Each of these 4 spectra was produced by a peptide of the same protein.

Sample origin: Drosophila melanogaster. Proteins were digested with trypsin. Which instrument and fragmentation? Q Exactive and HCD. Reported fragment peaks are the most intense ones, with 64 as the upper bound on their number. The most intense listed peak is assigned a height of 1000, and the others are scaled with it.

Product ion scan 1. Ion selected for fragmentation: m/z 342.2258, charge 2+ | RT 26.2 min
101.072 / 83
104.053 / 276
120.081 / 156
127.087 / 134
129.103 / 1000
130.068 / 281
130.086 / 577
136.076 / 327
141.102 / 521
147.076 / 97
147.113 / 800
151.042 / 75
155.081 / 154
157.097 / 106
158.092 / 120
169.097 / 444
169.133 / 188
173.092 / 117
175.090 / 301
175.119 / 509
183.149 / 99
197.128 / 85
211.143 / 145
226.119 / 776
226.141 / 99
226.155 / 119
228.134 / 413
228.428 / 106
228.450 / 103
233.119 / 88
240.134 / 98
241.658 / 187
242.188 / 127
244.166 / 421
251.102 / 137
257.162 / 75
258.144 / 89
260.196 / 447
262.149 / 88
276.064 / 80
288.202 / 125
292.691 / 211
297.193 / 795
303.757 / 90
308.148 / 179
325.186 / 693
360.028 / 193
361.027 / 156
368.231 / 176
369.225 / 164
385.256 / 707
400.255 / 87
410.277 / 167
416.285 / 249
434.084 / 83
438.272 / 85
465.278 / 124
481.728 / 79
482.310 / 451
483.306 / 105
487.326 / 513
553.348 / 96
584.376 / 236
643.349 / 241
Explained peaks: 147.11 (y1), 260.20 (y2), 416.29 (y4), 487.33 (y5), 244.17 (y5 2+), 584.38 (y6), 292.69 (y6 2+), 197.13 (b2), 325.19 (b4), 129.10 (y1-H2O), 130.09 (y1-NH3), 242.19 (y2-H2O), 169.13 (a2), 297.19 (a4), 226.12 (int(PAG)), 228.13 (int(AGV)), 438.27 (int(PAGVL))
Likeliest peptide: VPAGVLK
Assignment confidence: firm

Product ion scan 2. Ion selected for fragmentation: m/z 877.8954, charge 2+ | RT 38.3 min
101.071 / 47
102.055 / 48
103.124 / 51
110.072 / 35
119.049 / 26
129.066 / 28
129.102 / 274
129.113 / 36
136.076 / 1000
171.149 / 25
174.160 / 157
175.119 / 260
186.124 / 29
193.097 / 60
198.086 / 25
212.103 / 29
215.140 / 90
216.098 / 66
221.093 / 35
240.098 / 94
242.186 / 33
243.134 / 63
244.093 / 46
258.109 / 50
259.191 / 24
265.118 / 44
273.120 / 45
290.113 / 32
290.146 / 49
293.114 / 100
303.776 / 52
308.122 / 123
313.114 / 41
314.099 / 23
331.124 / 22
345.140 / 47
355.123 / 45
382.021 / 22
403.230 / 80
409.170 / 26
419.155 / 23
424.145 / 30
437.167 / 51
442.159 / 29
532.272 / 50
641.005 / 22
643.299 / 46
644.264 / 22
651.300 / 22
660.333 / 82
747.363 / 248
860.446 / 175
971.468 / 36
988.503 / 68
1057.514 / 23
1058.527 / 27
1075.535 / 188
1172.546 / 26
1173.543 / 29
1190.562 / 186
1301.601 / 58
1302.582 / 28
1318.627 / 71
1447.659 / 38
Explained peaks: 175.12 (y1), 290.15 (y2), 403.23 (y3), 532.27 (y4), 660.33 (y5), 747.36 (y6), 860.45 (y7), 988.50 (y8), 1075.54 (y9), 1190.56 (y10), 1318.63 (y11), 1447.66 (y12), 308.12 (b3), 437.17 (b4), 273.12 (y2-NH3), 643.30 (y5-NH3), 971.47 (y8-NH3), 1057.51 (y9-H2O), 1172.55 (y10-H2O), 1173.54 (y10-NH3), 1301.60 (y11-NH3), 651.30 (y11-NH3 2+), 290.11 (b3-H2O), 419.16 (b4-H2O), 409.17 (a4), 193.10 (int(GY-CO)), 198.09 (int(SQ-H2O)), 215.14 (int(EL-CO)), 216.10 (int(SQ)), 221.09 (int(GY)), 240.10 (int(EQ-H2O)), 243.13 (int(EL)), 244.09 (int(QD)), 258.11 (int(EQ)), 265.12 (int(YE-CO)), 293.11 (int(YE)), 313.11 (int(QDS-H2O)), 331.12 (int(QDS)), 345.14 (int(SQE)), 101.07 (imm(Q)), 102.06 (imm(E)), 129.11 (imm(R)), 136.08 (imm(Y)), 1058.53 (y9-H2O iso1)
Likeliest peptide: SGYEQDSQLSQELDR
Assignment confidence: firm

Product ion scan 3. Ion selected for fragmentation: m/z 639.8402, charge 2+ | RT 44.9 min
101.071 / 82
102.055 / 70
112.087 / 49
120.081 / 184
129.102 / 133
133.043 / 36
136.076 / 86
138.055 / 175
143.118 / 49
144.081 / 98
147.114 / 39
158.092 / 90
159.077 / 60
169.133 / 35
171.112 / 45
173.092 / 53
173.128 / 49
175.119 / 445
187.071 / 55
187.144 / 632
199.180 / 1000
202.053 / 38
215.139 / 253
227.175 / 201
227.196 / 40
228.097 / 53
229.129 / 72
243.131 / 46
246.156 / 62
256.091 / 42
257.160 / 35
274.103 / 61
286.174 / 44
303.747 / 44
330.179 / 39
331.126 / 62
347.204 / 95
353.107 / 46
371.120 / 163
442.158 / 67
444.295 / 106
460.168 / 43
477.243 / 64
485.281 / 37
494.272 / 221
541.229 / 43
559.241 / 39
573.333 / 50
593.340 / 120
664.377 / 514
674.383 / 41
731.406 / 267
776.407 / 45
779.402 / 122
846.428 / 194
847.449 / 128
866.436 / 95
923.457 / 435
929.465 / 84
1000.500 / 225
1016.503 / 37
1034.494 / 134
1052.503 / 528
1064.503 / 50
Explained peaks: 175.12 (y1), 246.16 (y2), 347.20 (y3), 494.27 (y4), 593.34 (y5), 664.38 (y6), 779.40 (y7), 866.44 (y8), 923.46 (y9), 1052.50 (y10), 227.18 (b2), 158.09 (y1-NH3), 229.13 (y2-NH3), 330.18 (y3-NH3), 477.24 (y4-NH3), 1034.49 (y10-H2O), 199.18 (a2), 143.12 (int(AV-CO)), 159.08 (int(EG-CO)), 171.11 (int(AV)), 173.09 (int(TA)), 187.07 (int(EG)), 256.09 (int(EGS-H2O)), 274.10 (int(EGS)), 331.13 (int(GSDA)), 102.06 (imm(E)), 112.09 (imm(R-NH3)), 120.08 (imm(F))
Likeliest peptide: LIEGSDAVFTAR
Assignment confidence: firm

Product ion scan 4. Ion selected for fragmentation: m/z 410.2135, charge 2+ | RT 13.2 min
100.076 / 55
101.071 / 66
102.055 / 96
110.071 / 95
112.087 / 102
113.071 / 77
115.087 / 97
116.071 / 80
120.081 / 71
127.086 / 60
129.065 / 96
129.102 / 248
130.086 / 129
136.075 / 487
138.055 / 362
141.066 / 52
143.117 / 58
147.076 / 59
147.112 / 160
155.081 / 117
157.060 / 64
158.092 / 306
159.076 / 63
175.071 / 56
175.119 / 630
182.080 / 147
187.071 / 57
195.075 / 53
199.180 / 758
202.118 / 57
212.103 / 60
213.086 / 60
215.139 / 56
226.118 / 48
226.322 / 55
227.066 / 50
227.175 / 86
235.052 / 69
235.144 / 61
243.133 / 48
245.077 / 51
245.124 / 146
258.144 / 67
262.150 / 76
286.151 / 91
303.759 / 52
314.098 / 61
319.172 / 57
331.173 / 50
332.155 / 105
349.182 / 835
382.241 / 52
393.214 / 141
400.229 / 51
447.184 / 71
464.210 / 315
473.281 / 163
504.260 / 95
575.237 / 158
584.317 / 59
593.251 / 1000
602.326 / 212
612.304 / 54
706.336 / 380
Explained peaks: 175.12 (y1), 262.15 (y2), 349.18 (y3), 464.21 (y4), 593.25 (y5), 706.34 (y6), 227.18 (b2), 158.09 (y1-NH3), 245.12 (y2-NH3), 331.17 (y3-H2O), 332.16 (y3-NH3), 447.18 (y4-NH3), 575.24 (y5-H2O), 199.18 (a2), 147.08 (int(SS-CO)), 157.06 (int(SS-H2O)), 175.07 (int(SS)), 215.14 (int(IE-CO)), 227.07 (int(ED-H2O)), 243.13 (int(IE)), 245.08 (int(ED)), 102.06 (imm(E)), 112.09 (imm(R-NH3))
Likeliest peptide: IIEDSSR
Assignment confidence: firm

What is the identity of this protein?
Titin (sls, Q9I7U4).